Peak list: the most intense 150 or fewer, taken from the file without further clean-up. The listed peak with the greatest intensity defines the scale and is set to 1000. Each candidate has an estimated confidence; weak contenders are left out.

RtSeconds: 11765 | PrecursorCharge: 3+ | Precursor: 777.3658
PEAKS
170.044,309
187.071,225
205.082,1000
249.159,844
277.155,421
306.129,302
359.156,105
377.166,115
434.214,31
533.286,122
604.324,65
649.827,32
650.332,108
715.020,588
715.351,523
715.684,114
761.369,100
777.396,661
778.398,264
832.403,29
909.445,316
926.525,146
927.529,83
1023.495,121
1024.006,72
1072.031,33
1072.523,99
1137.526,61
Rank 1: LYAGSWSEWINNPQHAVATGE [0.90]
Mods: none
Molecular formula: C105H148N28O33
Calculated mass: 2329.0764 Da
Precursor error: -0.3 ppm
Bonds covered: 7 of 20
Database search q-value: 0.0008
Source protein: 3-mercaptopyruvate sulfurtransferase (sseA, Q88CR2)
Residues: 264-284
Organism: Pseudomonas putida
Order not fixed by the main ion series: L1-Y2, A3-I10, P13-V17, G20-E21
Assigned peaks: 187.071 = y2-H2O | 205.082 = y2 | 249.159 = a2 | 277.155 = b2 | 306.129 = y3 | 359.156 = y4-H2O | 377.166 = y4 | 434.214 = int PQHA | 533.286 = int PQHAV | 909.445 = y9 | 1023.495 = y10 | 1137.526 = y11

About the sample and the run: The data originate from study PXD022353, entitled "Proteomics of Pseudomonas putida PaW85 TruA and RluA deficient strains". The biological source of the sample is Pseudomonas putida KT2440. The sample: strain: PaW85 (KT2440 isogenic); material: whole cells; genotype: rluA deletion; medium: M9 glucose + casamino acids; time: mid-log phase. Proteins were proteolysed with trypsin. Source instrument: LTQ Orbitrap XL.